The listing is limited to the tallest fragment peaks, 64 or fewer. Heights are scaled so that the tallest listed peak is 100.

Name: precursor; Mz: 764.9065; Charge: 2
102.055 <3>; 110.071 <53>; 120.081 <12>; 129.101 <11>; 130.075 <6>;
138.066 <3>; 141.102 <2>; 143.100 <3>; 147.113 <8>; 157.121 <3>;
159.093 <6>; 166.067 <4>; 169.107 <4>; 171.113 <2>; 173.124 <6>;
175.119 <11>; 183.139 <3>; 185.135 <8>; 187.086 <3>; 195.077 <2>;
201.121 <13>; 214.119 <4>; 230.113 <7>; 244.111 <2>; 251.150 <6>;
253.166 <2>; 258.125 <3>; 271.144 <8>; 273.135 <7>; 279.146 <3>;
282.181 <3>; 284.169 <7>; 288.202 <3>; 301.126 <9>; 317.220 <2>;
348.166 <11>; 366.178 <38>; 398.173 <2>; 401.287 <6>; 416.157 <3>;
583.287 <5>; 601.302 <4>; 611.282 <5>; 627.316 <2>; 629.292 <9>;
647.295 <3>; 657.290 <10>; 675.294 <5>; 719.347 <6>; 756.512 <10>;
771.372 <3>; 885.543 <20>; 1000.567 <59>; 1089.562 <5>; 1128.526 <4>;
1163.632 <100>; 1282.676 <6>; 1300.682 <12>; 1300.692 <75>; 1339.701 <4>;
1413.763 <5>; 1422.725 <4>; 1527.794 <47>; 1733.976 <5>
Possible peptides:
* DIHYDELLELIR - 0.99
Elemental formula: C69H109N17O22
Monoisotopic mass: 1527.7933 Da
Error: +3.4 ppm
Matched intensity: 59%
Bond coverage: 8 of 11
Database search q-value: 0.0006
Neutral mass: 1527.798 Da
Residues whose order the peaks leave open: E6-E9
Marked peaks: 1163.632 -> y9 | 1300.692 -> y10 | 1000.567 -> y8 | 110.071 -> imm H | 366.178 -> b3 | 885.543 -> y7 | 201.121 -> a2 | 175.119 -> y1 | 348.166 -> b3-H2O | 1282.676 -> y10-H2O | 401.287 -> y3 | 251.150 -> internal-IH | 1413.763 -> y11 | 1128.526 -> b9 | 288.202 -> y2 | 416.157 -> internal-HYD | 102.055 -> imm E

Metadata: The sample was digested using trypsin.